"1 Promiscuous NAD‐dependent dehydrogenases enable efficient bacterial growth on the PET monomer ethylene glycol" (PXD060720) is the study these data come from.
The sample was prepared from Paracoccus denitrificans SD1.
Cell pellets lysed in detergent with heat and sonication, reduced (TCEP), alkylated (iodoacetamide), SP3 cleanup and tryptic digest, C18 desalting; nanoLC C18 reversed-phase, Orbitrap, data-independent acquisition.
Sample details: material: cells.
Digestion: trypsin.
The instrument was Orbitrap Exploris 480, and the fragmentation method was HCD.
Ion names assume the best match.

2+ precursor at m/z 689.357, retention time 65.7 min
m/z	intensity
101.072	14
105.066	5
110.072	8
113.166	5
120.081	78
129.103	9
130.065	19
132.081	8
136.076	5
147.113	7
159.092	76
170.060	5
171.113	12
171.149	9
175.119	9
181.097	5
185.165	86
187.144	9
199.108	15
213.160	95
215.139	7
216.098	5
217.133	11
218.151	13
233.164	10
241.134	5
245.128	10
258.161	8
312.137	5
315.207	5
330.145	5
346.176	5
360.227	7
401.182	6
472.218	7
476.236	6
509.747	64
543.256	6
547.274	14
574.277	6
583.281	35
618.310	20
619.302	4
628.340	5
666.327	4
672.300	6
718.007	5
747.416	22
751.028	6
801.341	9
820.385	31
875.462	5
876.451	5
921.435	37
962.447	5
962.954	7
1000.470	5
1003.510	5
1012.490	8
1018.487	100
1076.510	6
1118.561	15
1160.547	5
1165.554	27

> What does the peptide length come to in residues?
It contains 13 residues.

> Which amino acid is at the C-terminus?
That is lysine (K).

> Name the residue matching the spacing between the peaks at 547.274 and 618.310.
Observed difference: 71.036. Matching residue: alanine (A). Residue mass: 71.037.

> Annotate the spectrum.
y1+ +K	147.11
y2+ +A	218.15
y4+ +EE	476.24
y5+ +A	547.27
y6+ +A	618.31
y8+ +MA	820.39
y9+ +T	921.44
y10+ +P	1018.49
y10++	509.75
y11+ +F	1165.55
y11++	583.28
b2+ +LV	213.16
b3+ +F	360.23
y1-H2O+	129.10
y10-H2O+	1000.47
y11-H2O++	574.28
a2+	185.17
int. PT-CO	171.11
int. PT-H2O	181.10
int. PT	199.11
int. FP-CO	217.13
int. FP	245.13
int. FPT	346.18
int. PTMA	401.18
int. PTMAAA	543.26
imm. F	120.08

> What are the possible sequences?
LVFPTMAAAEEAK (firm, 99%)

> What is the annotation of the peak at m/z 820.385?
m/z 820.385 is labelled y8+, which refers to the last 8 residues (MAAAEEAK), charge 1+.

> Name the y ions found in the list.
y1, y2, y4, y5, y6, y8, y9, y10 and y11.